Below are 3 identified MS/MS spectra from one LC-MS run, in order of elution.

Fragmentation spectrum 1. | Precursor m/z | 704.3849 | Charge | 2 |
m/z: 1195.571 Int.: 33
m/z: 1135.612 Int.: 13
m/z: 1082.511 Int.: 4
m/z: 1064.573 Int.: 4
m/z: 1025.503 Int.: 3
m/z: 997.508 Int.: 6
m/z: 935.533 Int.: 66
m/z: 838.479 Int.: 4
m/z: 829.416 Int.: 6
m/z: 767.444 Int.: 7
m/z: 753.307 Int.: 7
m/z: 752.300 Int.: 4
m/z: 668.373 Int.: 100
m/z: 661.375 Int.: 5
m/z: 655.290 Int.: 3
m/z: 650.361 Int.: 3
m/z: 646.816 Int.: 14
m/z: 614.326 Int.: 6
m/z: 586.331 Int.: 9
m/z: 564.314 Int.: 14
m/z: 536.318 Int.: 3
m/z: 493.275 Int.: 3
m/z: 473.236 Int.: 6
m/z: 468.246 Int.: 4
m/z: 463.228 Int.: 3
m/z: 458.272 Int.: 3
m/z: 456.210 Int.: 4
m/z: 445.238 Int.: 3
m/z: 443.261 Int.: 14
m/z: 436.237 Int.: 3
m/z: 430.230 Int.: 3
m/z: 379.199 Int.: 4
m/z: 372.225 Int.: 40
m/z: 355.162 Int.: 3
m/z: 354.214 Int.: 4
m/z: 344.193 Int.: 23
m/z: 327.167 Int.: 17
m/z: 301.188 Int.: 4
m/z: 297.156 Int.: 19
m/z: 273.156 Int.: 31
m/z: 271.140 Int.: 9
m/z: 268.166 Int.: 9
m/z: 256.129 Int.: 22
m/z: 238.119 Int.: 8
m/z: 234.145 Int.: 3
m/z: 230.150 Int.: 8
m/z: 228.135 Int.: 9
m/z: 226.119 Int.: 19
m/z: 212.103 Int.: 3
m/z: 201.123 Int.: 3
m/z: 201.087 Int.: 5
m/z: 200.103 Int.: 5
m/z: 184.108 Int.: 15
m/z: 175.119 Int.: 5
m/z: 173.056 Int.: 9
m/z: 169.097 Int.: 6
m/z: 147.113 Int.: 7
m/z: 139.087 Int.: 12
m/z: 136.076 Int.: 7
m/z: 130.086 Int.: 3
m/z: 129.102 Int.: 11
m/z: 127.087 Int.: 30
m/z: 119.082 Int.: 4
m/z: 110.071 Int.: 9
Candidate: [+43.0058]-TKAEPAVPQAPQK (90%); TK[+43.0058]AEPAVPQAPQK (10%)
Precursor mass error: +2.5 ppm
Labelled peaks for the first candidate:
m/z: 1195.571 Int.: 33 [n/a]
m/z: 1135.612 Int.: 13 [y11]
m/z: 1082.511 Int.: 4 [n/a]
m/z: 1064.573 Int.: 4 [y10]
m/z: 1025.503 Int.: 3 [n/a]
m/z: 997.508 Int.: 6 [n/a]
m/z: 935.533 Int.: 66 [y9]
m/z: 838.479 Int.: 4 [y8]
m/z: 829.416 Int.: 6 [n/a]
m/z: 767.444 Int.: 7 [y7]
m/z: 753.307 Int.: 7 [n/a]
m/z: 752.300 Int.: 4 [n/a]
m/z: 668.373 Int.: 100 [y6]
m/z: 661.375 Int.: 5 [n/a]
m/z: 655.290 Int.: 3 [n/a]
m/z: 650.361 Int.: 3 [n/a]
m/z: 646.816 Int.: 14 [n/a]
m/z: 614.326 Int.: 6 [n/a]
m/z: 586.331 Int.: 9 [n/a]
m/z: 564.314 Int.: 14 [internal PAVPQA]
m/z: 536.318 Int.: 3 [n/a]
m/z: 493.275 Int.: 3 [internal PAVPQ]
m/z: 473.236 Int.: 6 [b4]
m/z: 468.246 Int.: 4 [n/a]
m/z: 463.228 Int.: 3 [n/a]
m/z: 458.272 Int.: 3 [n/a]
m/z: 456.210 Int.: 4 [b4-NH3]
m/z: 445.238 Int.: 3 [a4]
m/z: 443.261 Int.: 14 [y4]
m/z: 436.237 Int.: 3 [n/a]
m/z: 430.230 Int.: 3 [n/a]
m/z: 379.199 Int.: 4 [n/a]
m/z: 372.225 Int.: 40 [y3]
m/z: 355.162 Int.: 3 [n/a]
m/z: 354.214 Int.: 4 [y3-H2O]
m/z: 344.193 Int.: 23 [b3]
m/z: 327.167 Int.: 17 [b3-NH3]
m/z: 301.188 Int.: 4 [n/a]
m/z: 297.156 Int.: 19 [internal PQA]
m/z: 273.156 Int.: 31 [b2]
m/z: 271.140 Int.: 9 [n/a]
m/z: 268.166 Int.: 9 [internal PAV]
m/z: 256.129 Int.: 22 [b2-NH3]
m/z: 238.119 Int.: 8 [n/a]
m/z: 234.145 Int.: 3 [n/a]
m/z: 230.150 Int.: 8 [n/a]
m/z: 228.135 Int.: 9 [n/a]
m/z: 226.119 Int.: 19 [internal PQ]
m/z: 212.103 Int.: 3 [n/a]
m/z: 201.123 Int.: 3 [n/a]
m/z: 201.087 Int.: 5 [internal AE]
m/z: 200.103 Int.: 5 [internal QA]
m/z: 184.108 Int.: 15 [n/a]
m/z: 175.119 Int.: 5 [n/a]
m/z: 173.056 Int.: 9 [n/a]
m/z: 169.097 Int.: 6 [internal PA]
m/z: 147.113 Int.: 7 [y1]
m/z: 139.087 Int.: 12 [n/a]
m/z: 136.076 Int.: 7 [n/a]
m/z: 130.086 Int.: 3 [y1-NH3]
m/z: 129.102 Int.: 11 [y1-H2O]
m/z: 127.087 Int.: 30 [n/a]
m/z: 119.082 Int.: 4 [n/a]
m/z: 110.071 Int.: 9 [n/a]

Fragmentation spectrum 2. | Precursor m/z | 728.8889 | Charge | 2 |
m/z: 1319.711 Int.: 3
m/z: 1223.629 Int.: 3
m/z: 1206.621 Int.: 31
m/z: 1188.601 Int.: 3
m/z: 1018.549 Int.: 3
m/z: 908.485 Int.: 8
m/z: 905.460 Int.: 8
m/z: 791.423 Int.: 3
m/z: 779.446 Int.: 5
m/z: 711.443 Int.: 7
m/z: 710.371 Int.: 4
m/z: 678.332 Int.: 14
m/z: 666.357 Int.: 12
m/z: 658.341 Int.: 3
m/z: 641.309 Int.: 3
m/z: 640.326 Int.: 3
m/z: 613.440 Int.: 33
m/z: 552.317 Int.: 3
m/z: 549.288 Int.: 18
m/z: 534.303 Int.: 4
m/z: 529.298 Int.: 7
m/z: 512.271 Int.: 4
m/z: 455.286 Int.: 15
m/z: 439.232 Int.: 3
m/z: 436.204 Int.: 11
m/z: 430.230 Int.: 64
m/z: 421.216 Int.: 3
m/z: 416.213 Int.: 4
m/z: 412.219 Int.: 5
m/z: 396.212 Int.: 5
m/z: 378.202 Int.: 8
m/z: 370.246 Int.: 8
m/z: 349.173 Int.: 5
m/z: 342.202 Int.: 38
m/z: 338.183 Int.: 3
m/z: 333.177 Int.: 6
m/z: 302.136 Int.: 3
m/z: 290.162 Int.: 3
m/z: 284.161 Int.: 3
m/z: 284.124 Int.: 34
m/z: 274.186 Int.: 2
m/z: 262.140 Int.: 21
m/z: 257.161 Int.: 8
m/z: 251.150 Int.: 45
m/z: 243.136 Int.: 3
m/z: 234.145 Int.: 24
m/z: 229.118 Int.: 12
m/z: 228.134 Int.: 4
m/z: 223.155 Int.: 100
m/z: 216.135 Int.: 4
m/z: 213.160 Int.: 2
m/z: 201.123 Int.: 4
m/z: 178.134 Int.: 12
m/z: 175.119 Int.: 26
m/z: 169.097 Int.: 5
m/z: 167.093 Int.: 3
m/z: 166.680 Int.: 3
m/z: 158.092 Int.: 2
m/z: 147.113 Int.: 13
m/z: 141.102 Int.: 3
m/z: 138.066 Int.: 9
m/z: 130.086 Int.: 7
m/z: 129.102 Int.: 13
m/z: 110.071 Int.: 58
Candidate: HISTLNIQ[+0.9840]LSDSK (99%)
Precursor mass error: +4.3 ppm
Labelled peaks:
m/z: 1319.711 Int.: 3 [y12]
m/z: 1223.629 Int.: 3 [b11]
m/z: 1206.621 Int.: 31 [y11]
m/z: 1188.601 Int.: 3 [y11-H2O]
m/z: 1018.549 Int.: 3 [y9]
m/z: 908.485 Int.: 8 [b8]
m/z: 905.460 Int.: 8 [y8]
m/z: 791.423 Int.: 3 [y7]
m/z: 779.446 Int.: 5 [b7]
m/z: 711.443 Int.: 7 [n/a]
m/z: 710.371 Int.: 4 [n/a]
m/z: 678.332 Int.: 14 [y6]
m/z: 666.357 Int.: 12 [b6]
m/z: 658.341 Int.: 3 [n/a]
m/z: 641.309 Int.: 3 [n/a]
m/z: 640.326 Int.: 3 [n/a]
m/z: 613.440 Int.: 33 [n/a]
m/z: 552.317 Int.: 3 [b5]
m/z: 549.288 Int.: 18 [y5]
m/z: 534.303 Int.: 4 [b5-H2O]
m/z: 529.298 Int.: 7 [n/a]
m/z: 512.271 Int.: 4 [n/a]
m/z: 455.286 Int.: 15 [n/a]
m/z: 439.232 Int.: 3 [b4]
m/z: 436.204 Int.: 11 [y4]
m/z: 430.230 Int.: 64 [n/a]
m/z: 421.216 Int.: 3 [b4-H2O]
m/z: 416.213 Int.: 4 [internal STLN]
m/z: 412.219 Int.: 5 [n/a]
m/z: 396.212 Int.: 5 [y7++]
m/z: 378.202 Int.: 8 [n/a]
m/z: 370.246 Int.: 8 [n/a]
m/z: 349.173 Int.: 5 [y3]
m/z: 342.202 Int.: 38 [n/a]
m/z: 338.183 Int.: 3 [b3]
m/z: 333.177 Int.: 6 [n/a]
m/z: 302.136 Int.: 3 [n/a]
m/z: 290.162 Int.: 3 [n/a]
m/z: 284.161 Int.: 3 [n/a]
m/z: 284.124 Int.: 34 [n/a]
m/z: 274.186 Int.: 2 [n/a]
m/z: 262.140 Int.: 21 [n/a]
m/z: 257.161 Int.: 8 [n/a]
m/z: 251.150 Int.: 45 [b2]
m/z: 243.136 Int.: 3 [internal IQ[+0.9840]]
m/z: 234.145 Int.: 24 [y2]
m/z: 229.118 Int.: 12 [n/a]
m/z: 228.134 Int.: 4 [internal LN]
m/z: 223.155 Int.: 100 [a2]
m/z: 216.135 Int.: 4 [y2-H2O]
m/z: 213.160 Int.: 2 [n/a]
m/z: 201.123 Int.: 4 [internal IS]
m/z: 178.134 Int.: 12 [n/a]
m/z: 175.119 Int.: 26 [n/a]
m/z: 169.097 Int.: 5 [n/a]
m/z: 167.093 Int.: 3 [n/a]
m/z: 166.680 Int.: 3 [n/a]
m/z: 158.092 Int.: 2 [n/a]
m/z: 147.113 Int.: 13 [y1]
m/z: 141.102 Int.: 3 [n/a]
m/z: 138.066 Int.: 9 [n/a]
m/z: 130.086 Int.: 7 [y1-NH3]
m/z: 129.102 Int.: 13 [y1-H2O]
m/z: 110.071 Int.: 58 [imm H]

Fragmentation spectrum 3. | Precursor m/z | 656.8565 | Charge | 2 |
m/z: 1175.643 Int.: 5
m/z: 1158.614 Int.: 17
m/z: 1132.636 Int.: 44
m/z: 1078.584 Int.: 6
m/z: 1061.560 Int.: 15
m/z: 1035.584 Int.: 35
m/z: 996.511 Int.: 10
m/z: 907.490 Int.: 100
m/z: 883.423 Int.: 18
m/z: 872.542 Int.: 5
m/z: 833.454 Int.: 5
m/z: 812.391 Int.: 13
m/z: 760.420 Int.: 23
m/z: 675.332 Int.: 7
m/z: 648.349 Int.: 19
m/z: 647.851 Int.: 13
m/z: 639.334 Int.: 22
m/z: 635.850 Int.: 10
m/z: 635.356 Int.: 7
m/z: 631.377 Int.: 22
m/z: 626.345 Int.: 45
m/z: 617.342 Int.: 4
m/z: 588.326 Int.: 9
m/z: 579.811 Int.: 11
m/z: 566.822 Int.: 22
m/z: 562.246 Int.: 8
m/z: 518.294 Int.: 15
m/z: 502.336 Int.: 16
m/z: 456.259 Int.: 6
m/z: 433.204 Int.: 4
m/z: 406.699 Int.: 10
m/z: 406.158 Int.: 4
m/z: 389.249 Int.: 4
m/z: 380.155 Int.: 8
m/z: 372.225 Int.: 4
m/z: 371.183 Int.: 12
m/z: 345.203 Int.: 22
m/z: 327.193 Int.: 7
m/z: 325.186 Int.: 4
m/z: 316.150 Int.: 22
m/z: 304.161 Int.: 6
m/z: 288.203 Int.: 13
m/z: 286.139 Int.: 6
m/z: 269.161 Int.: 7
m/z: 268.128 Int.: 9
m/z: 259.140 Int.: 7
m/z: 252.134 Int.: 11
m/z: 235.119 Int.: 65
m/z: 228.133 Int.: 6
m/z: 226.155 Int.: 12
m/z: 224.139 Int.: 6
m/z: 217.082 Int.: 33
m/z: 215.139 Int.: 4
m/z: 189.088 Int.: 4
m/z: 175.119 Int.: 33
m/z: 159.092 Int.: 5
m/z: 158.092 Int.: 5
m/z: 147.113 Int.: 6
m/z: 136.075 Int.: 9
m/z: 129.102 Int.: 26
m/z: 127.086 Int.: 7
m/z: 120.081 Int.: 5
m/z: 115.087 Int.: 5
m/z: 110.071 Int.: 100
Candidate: [+43.0058]-HPKFEEILTR (99%)
Precursor mass error: +3.7 ppm
Labelled peaks:
m/z: 1175.643 Int.: 5 [n/a]
m/z: 1158.614 Int.: 17 [n/a]
m/z: 1132.636 Int.: 44 [y9]
m/z: 1078.584 Int.: 6 [n/a]
m/z: 1061.560 Int.: 15 [n/a]
m/z: 1035.584 Int.: 35 [y8]
m/z: 996.511 Int.: 10 [n/a]
m/z: 907.490 Int.: 100 [y7]
m/z: 883.423 Int.: 18 [n/a]
m/z: 872.542 Int.: 5 [n/a]
m/z: 833.454 Int.: 5 [n/a]
m/z: 812.391 Int.: 13 [n/a]
m/z: 760.420 Int.: 23 [y6]
m/z: 675.332 Int.: 7 [n/a]
m/z: 648.349 Int.: 19 [precursor-H2O++ iso1]
m/z: 647.851 Int.: 13 [precursor-H2O++]
m/z: 639.334 Int.: 22 [n/a]
m/z: 635.850 Int.: 10 [n/a]
m/z: 635.356 Int.: 7 [n/a]
m/z: 631.377 Int.: 22 [y5]
m/z: 626.345 Int.: 45 [n/a]
m/z: 617.342 Int.: 4 [n/a]
m/z: 588.326 Int.: 9 [n/a]
m/z: 579.811 Int.: 11 [n/a]
m/z: 566.822 Int.: 22 [y9++]
m/z: 562.246 Int.: 8 [n/a]
m/z: 518.294 Int.: 15 [y8++]
m/z: 502.336 Int.: 16 [y4]
m/z: 456.259 Int.: 6 [n/a]
m/z: 433.204 Int.: 4 [n/a]
m/z: 406.699 Int.: 10 [n/a]
m/z: 406.158 Int.: 4 [internal FEE]
m/z: 389.249 Int.: 4 [y3]
m/z: 380.155 Int.: 8 [n/a]
m/z: 372.225 Int.: 4 [y3-NH3]
m/z: 371.183 Int.: 12 [n/a]
m/z: 345.203 Int.: 22 [n/a]
m/z: 327.193 Int.: 7 [n/a]
m/z: 325.186 Int.: 4 [n/a]
m/z: 316.150 Int.: 22 [n/a]
m/z: 304.161 Int.: 6 [n/a]
m/z: 288.203 Int.: 13 [n/a]
m/z: 286.139 Int.: 6 [n/a]
m/z: 269.161 Int.: 7 [n/a]
m/z: 268.128 Int.: 9 [n/a]
m/z: 259.140 Int.: 7 [y2-NH3]
m/z: 252.134 Int.: 11 [n/a]
m/z: 235.119 Int.: 65 [n/a]
m/z: 228.133 Int.: 6 [n/a]
m/z: 226.155 Int.: 12 [internal PK]
m/z: 224.139 Int.: 6 [n/a]
m/z: 217.082 Int.: 33 [n/a]
m/z: 215.139 Int.: 4 [internal LT]
m/z: 189.088 Int.: 4 [n/a]
m/z: 175.119 Int.: 33 [y1]
m/z: 159.092 Int.: 5 [n/a]
m/z: 158.092 Int.: 5 [y1-NH3]
m/z: 147.113 Int.: 6 [n/a]
m/z: 136.075 Int.: 9 [n/a]
m/z: 129.102 Int.: 26 [n/a]
m/z: 127.086 Int.: 7 [n/a]
m/z: 120.081 Int.: 5 [imm F]
m/z: 115.087 Int.: 5 [n/a]
m/z: 110.071 Int.: 100 [imm H]

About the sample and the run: The sample was sourced from Homo sapiens. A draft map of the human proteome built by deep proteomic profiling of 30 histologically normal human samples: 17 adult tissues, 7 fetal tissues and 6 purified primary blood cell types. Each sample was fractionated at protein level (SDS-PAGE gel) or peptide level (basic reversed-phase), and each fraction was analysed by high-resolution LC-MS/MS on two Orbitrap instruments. Sample conditions: clinical group: histologically normal; time: adult; material: esophagus; extract: basic reversed-phase peptide fractionation; method: basic reversed-phase fractionation, LTQ Orbitrap Velos; fraction: 12. Protease: trypsin. Fragmentation was done with HCD.